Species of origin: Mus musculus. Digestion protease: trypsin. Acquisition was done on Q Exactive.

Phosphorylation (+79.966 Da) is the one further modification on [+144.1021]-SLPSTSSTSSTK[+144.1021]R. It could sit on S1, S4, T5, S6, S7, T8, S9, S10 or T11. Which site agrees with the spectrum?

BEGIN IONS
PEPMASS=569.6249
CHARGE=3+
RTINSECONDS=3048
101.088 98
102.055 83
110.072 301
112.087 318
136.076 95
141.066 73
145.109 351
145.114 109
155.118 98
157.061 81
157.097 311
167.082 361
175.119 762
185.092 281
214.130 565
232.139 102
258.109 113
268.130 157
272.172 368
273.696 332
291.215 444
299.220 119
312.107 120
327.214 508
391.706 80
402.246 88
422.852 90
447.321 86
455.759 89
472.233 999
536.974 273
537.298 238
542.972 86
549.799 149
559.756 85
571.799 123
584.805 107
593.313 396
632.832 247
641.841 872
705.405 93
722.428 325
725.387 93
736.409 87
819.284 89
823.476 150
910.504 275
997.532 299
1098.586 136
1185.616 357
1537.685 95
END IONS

y10(2+) at 593.313, y11(2+) at 641.841 and y10 at 1185.616: consistent with S1, not with S4. Evidence: y10(2+) at 593.313, y11(2+) at 641.841 and y10 at 1185.616. Fits S1. Does not fit T5. The modification must be on S1, not on S6, to fit y10(2+) at 593.313, y11(2+) at 641.841 and y10 at 1185.616. The residue carrying it is S1: [+144.1021]-S[+79.9663]LPSTSSTSSTK[+144.1021]R.

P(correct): 99%
Matched peaks:
175.119: y1
447.321: y2
722.428: y5
823.476: y6
910.504: y7
455.759: y7(2+)
997.532: y8
1098.586: y9
549.799: y9(2+)
1185.616: y10
593.313: y10(2+)
641.841: y11(2+)
312.107: b1
705.405: y5-NH3
584.805: y10-NH3(2+)
632.832: y11-H2O(2+)
327.214: b2-H3PO4
157.097: int PS-CO
167.082: int PS-H2O
185.092: int PS
112.087: imm. R-NH3
145.109: tag ion